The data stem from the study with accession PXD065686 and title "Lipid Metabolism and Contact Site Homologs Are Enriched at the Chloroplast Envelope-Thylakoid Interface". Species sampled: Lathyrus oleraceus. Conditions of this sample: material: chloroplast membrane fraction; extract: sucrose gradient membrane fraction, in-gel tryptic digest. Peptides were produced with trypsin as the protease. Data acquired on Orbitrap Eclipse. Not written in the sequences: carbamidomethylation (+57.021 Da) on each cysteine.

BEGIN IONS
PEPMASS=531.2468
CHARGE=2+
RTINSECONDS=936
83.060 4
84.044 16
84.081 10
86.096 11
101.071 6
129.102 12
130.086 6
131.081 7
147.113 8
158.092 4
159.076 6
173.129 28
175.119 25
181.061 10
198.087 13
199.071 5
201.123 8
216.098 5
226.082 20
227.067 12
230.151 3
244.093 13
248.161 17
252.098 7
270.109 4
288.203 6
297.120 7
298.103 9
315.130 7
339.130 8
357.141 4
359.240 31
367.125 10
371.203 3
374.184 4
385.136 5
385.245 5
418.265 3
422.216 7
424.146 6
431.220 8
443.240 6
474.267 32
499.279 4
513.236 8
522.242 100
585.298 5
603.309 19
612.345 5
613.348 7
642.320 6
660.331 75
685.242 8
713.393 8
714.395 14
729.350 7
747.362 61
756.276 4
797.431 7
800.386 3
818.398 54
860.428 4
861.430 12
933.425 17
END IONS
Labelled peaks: 84.044: immonium E-H2O, 86.096: immonium L/I, 101.071: a1, 131.081: internal AS-CO, 158.092: y1-NH3, 159.076: internal AS, 175.119: y1, 216.098: a2, 226.082: b2-H2O, 227.067: b2-NH3, 244.093: b2, 288.203: y2, 297.120: b3-H2O, 298.103: b3-NH3, 315.130: b3, 359.240: y3, 374.184: y7^2, 385.136: b4-NH3, 474.267: y4, 522.242: prec-H2O^2, 585.298: y5-H2O, 603.309: y5, 642.320: y6-H2O, 660.331: y6, 685.242: b7-H2O, 729.350: y7-H2O, 747.362: y7, 756.276: b8-H2O, 800.386: y8-H2O, 818.398: y8, 933.425: y9
Possible peptides:
  QDASGEDALR	almost certain, 99%
Modified residues: none
Elemental formula: C41H68N14O19
Theoretical neutral mass: 1060.4785 Da
Mass error: +0.5 ppm
Matched intensity: 69%
Protein match: Protein root UVB sensitive 2 (KIW84_032055, A0A9D5B1Q2)
Position in protein: 344-353
Organism: Pisum sativum
Neutral mass: 1060.479 Da
Probable co-eluting peptide: SLM[Oxidation]TGLASHK, 2+, precursor 530.78. Ions: 147.113: y1, 201.123: b2, 371.203: y3, 612.345: y6, 713.393: y7, 860.428: y8